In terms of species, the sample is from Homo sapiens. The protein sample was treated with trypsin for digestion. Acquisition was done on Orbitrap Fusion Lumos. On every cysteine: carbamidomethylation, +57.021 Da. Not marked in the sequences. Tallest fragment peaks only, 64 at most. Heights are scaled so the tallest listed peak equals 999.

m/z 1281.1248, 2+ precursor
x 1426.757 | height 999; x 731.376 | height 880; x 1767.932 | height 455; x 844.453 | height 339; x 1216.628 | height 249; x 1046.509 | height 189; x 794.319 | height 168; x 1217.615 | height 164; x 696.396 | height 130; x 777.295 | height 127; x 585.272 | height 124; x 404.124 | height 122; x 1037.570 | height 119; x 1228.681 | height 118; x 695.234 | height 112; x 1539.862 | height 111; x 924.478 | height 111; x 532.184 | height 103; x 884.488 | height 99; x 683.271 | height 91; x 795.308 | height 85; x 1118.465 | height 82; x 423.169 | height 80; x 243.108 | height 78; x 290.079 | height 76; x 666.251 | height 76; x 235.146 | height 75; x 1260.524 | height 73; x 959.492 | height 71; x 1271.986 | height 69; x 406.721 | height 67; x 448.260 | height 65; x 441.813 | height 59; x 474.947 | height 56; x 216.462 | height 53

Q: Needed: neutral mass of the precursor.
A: Result 2560.235 Da; calc: (m/z − 1.00728) × 2.

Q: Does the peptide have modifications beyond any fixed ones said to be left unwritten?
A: No modifications to list.

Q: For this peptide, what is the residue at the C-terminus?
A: Lysine, i.e. K.

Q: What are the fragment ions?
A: 235.146 a2, 243.108 internal NQ, 290.079 internal CE, 404.124 internal CEN, 423.169 b3, 448.260 y4, 532.184 internal CENQ, 585.272 internal PGEAMV, 666.251 b5, 731.376 y7, 777.295 b6-17, 794.319 b6, 844.453 y8, 884.488 y17^2, 959.492 y9, 1046.509 y10, 1118.465 b9-17, 1216.628 y12, 1426.757 y14, 1539.862 y15, 1767.932 y17

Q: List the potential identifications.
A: VYCENQPMLPIGLSDIPGEAMVK (confidence 99%)

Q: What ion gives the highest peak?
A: m/z 1426.757: y14, the last 14 residues (PIGLSDIPGEAMVK), charge 1+.

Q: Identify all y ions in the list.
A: y4, y7, y8, y9, y10, y12, y14, y15 and y17.